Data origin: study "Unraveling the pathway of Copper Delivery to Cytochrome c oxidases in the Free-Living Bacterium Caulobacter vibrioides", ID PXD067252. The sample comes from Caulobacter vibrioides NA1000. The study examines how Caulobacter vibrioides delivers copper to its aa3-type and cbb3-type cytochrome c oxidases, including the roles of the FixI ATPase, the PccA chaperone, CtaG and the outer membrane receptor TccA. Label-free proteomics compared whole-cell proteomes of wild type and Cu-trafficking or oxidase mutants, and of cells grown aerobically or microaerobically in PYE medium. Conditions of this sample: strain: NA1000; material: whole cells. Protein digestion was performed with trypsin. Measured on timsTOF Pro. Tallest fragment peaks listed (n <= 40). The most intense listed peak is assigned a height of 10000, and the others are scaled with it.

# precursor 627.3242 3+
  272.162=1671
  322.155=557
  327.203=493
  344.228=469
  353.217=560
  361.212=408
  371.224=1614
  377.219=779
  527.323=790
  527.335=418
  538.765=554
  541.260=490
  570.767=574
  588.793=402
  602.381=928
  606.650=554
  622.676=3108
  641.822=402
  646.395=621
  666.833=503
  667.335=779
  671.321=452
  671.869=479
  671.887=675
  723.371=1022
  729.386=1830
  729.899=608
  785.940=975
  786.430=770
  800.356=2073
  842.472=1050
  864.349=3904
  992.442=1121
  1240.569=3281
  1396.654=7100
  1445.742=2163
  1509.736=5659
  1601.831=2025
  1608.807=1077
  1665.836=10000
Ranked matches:
  TIGVLGVTFKPNTDDM(+15.99)R, 99%
Mods: oxidation on M16; Theoretical neutral mass: 1878.9509 Da; Mass error: -0.1 ppm; Backbone bonds with an ion: 8 of 16; Neutral mass: 1878.951 Da; Order not fixed by the main ion series: T1-I2, G6-V7, T8-F9, P11-D15, M16-R17
Fragment assignments: 322.16 is y2 | 864.35 is y7 | 992.44 is y8 | 1240.57 is y10 | 1396.65 is y12 | 1509.74 is y13 | 1608.81 is y14 | 1665.84 is y15 | 272.16 is b3 | 371.22 is b4 | 800.36 is y7-CH4SO | 1445.74 is y13-CH4SO | 1601.83 is y15-CH4SO | 353.22 is b4-H2O | 327.20 is int(GVLG) | 377.22 is int(TFK)